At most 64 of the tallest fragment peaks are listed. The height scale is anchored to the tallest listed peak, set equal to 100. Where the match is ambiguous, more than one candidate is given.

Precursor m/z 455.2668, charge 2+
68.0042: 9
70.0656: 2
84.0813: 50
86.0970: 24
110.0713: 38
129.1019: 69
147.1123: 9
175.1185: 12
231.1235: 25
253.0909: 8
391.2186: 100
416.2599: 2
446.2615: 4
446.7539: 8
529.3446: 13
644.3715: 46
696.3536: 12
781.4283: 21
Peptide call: KHDLIGAR [99%]
Modifications: none
Theoretical neutral mass: 908.5192 Da
Error: -0.2 ppm
Explained intensity: 72%
Protein match: 5'-nucleotidase (PP_0094, Q88RN5)
Protein positions: 168-175
Observed mass: 908.519 Da
What each peak is: {"175.1185": "y1", "416.2599": "y4", "529.3446": "y5", "644.3715": "y6", "781.4283": "y7", "391.2186": "y7 2+", "446.2615": "precursor-H2O 2+", "446.7539": "precursor-NH3 2+", "253.0909": "int. HD", "84.0813": "immonium K-NH3", "86.0970": "immonium L/I", "110.0713": "immonium H"}

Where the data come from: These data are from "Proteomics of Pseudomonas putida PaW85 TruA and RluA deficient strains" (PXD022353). Sample species: Pseudomonas putida KT2440. Sample conditions: strain: PaW85 (KT2440 isogenic); material: whole cells; genotype: rluA deletion; medium: M9 glucose + casamino acids; time: mid-log phase. The digesting enzyme was trypsin. Recorded on LTQ Orbitrap XL.